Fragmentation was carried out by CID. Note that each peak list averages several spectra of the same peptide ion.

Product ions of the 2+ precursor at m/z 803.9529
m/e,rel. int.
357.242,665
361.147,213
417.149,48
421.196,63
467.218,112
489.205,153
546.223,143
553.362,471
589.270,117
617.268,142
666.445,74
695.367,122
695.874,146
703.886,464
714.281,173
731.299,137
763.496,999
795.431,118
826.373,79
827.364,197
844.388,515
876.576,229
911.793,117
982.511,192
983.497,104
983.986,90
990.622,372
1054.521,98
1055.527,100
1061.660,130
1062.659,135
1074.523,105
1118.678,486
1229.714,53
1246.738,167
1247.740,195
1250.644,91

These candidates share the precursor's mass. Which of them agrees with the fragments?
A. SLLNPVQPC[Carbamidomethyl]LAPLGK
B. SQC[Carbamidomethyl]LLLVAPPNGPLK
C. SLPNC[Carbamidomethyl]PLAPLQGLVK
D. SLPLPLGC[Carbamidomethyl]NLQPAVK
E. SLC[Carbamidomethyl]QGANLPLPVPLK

E
Series b and y, matched ions: 2 for A, 5 for B, 1 for C, 1 for D and 18 for E.

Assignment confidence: 99%
What each peak is: 763.496: y(7); 357.242: y(3); 844.388: b(8); 1118.678: y(11); 553.362: y(5); 703.886: y(13)^2+; 990.622: y(9); 876.576: y(8); 361.147: b(3); 827.364: b(8)-NH3; 1247.740: y(12) isotope; 714.281: b(7)-NH3; 1246.738: y(12); 489.205: b(4); 695.874: y(13)-NH3^2+ isotope; 546.223: b(5); 617.268: b(6); 731.299: b(7); 1062.659: y(10) isotope; 1061.660: y(10); 695.367: y(13)-NH3^2+; 795.431: parent-NH3^2+; 589.270: a(6); 1055.527: b(10) isotope; 1054.521: b(10); 1250.644: b(12); 826.373: b(8)-H2O; 666.445: y(6); 1229.714: y(12)-NH3; 417.149: internal C[Carbamidomethyl]QGA